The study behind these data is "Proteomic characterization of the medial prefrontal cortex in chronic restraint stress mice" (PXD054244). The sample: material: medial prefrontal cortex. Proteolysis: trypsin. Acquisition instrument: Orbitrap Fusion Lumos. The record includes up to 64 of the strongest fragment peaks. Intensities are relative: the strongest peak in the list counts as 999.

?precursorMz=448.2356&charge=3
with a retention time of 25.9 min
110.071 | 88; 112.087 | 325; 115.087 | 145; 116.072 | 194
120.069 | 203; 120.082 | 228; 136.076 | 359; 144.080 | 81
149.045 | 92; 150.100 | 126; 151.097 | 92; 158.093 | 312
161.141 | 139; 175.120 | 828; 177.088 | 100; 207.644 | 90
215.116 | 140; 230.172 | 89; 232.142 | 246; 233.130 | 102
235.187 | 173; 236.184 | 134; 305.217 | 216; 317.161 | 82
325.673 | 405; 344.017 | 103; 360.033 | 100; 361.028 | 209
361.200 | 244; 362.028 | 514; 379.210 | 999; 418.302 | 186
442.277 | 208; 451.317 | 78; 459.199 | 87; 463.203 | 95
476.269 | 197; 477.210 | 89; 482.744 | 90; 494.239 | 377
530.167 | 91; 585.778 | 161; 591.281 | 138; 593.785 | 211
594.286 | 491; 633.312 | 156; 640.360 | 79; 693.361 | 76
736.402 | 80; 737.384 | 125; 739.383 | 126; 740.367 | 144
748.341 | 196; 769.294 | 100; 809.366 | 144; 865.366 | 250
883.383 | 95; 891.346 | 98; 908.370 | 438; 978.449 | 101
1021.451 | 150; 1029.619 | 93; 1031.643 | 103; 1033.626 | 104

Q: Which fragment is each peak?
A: [(175.12, "y1"), (232.14, "y2"), (379.21, "y3"), (494.24, "y4"), (325.67, "y5++"), (463.20, "y7++"), (418.30, "b1"), (693.36, "b3"), (482.74, "b5++"), (158.09, "y1-NH3"), (215.12, "y2-NH3"), (361.20, "y3-H2O"), (477.21, "y4-NH3"), (633.31, "y5-NH3"), (317.16, "y5-NH3++"), (748.34, "y6-NH3"), (908.37, "y7-NH3"), (112.09, "immonium R-NH3"), (120.08, "immonium F"), (305.22, "cleaved tag")]

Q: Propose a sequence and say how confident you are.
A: [+304.2071]-LC[+57.0215]DRDFGR (99%)

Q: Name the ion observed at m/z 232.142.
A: m/z 232.142 = y2; the last 2 residues (GR), charge 1+.

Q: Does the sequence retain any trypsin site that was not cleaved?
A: The count is 1, after R4.

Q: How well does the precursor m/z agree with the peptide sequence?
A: The calculated value is m/z 448.2334, and the resulting error is +4.9 ppm.

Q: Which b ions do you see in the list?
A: b1, b3 and b5.